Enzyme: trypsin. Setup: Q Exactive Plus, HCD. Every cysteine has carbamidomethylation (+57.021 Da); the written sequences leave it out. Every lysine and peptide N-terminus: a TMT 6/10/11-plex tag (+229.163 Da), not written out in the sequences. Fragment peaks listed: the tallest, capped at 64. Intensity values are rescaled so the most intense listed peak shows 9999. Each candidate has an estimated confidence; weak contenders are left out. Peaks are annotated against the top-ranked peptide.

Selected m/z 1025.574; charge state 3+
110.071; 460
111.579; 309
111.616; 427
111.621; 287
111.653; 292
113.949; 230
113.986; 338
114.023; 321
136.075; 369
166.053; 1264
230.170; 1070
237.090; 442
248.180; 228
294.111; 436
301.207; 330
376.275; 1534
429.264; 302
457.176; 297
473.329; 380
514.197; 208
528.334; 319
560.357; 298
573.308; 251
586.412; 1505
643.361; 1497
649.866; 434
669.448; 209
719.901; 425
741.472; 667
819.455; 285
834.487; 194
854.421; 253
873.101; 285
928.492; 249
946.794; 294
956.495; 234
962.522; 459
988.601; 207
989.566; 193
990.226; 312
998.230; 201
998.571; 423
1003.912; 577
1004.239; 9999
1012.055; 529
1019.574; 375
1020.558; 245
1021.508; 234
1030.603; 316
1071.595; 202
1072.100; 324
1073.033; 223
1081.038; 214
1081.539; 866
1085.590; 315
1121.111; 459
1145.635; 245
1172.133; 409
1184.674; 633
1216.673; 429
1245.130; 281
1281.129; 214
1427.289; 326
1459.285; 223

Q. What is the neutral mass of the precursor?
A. 3073.700 Da, obtained as 3 × (m/z − 1.00728).

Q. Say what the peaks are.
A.
- 376.28: y1
- 586.41: y3
- 834.49: y5
- 1216.67: y20^2+
- 301.21: b1
- 429.26: b3
- 528.33: b4
- 643.36: b5
- 928.49: b8
- 649.87: b11^2+
- 819.46: b14^2+
- 962.52: b17^2+
- 1012.06: b18^2+
- 1085.59: b19^2+
- 1121.11: b20^2+
- 669.45: y4-CH4SO
- 988.60: y7-CH4SO
- 1184.67: y20-CH4SO^2+
- 1004.24: parent-CH4SO^3+
- 1019.57: parent-H2O^3+
- 230.17: intact tag

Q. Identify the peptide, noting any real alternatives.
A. AGAVDGVEITRPIETNAVFATM[Oxidation]PLK (confident)

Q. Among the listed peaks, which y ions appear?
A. y1, y3, y5 and y20.

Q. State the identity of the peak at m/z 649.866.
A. m/z: 649.866 | Ion: b11^2+ | Description: the first 11 residues (AGAVDGVEITR), charge 2+

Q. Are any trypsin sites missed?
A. The peptide contains none.

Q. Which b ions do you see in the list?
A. b1, b3, b4, b5, b8, b11, b14, b17, b18, b19 and b20.